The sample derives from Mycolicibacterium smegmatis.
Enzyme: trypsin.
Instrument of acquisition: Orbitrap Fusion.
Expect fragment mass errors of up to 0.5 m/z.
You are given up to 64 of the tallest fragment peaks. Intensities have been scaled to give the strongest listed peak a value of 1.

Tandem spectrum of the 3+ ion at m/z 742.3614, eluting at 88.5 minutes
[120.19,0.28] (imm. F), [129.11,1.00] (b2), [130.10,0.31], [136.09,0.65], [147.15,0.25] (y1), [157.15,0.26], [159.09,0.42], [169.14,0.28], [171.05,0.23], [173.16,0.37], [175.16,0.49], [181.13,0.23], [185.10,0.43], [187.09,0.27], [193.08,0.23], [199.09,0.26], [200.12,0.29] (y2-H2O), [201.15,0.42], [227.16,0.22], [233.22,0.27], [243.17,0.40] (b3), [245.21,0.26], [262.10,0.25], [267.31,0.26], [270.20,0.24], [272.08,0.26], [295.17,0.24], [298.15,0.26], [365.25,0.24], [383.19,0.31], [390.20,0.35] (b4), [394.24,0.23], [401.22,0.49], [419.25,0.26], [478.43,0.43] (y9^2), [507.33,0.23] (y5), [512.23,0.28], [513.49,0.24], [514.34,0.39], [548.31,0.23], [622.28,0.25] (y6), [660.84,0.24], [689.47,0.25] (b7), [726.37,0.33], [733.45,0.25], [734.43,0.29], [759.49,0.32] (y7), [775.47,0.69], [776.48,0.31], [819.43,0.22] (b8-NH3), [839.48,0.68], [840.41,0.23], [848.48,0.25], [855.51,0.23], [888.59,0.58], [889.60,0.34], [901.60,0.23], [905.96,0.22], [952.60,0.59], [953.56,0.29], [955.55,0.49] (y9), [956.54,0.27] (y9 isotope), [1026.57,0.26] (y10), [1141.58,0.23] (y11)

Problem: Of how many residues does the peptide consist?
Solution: It contains 21 residues.

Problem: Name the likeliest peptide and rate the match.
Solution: AGNM(ox)LSVFFTDAPVHDFAAAK
ID confidence: very high, 99%
Close rivals: none

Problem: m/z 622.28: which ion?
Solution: Peak m/z 622.28 -> y6: the last 6 residues (DFAAAK), charge 1+.

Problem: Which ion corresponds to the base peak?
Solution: Peak m/z 129.11 -> b2: the first 2 residues (AG), charge 1+.

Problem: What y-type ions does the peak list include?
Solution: y1, y5, y6, y7, y9, y10 and y11.